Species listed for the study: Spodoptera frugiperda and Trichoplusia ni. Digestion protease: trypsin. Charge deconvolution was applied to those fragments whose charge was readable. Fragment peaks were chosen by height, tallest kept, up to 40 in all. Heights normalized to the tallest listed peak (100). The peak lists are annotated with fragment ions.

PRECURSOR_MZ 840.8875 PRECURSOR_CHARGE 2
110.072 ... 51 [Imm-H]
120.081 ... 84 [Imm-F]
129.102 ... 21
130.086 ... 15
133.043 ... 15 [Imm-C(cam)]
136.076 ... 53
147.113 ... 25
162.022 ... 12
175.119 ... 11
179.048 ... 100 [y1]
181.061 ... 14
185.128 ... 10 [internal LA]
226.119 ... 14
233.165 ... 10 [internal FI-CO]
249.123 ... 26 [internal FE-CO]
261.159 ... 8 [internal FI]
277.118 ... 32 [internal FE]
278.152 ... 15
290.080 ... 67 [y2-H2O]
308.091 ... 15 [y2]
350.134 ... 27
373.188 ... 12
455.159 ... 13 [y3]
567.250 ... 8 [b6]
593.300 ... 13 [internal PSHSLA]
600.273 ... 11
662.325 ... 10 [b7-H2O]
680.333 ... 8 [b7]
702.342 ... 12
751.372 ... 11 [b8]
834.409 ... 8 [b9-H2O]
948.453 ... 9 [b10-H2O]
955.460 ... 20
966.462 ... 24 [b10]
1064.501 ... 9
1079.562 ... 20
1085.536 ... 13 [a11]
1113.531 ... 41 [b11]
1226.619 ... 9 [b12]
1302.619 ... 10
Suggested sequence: SAPSHSLATNFIFEC[Carbamidomethyl] - 0.99
Modified residues: carbamidomethylation on C15
Chemical formula: C74H109N19O24S
Intensity explained: 66%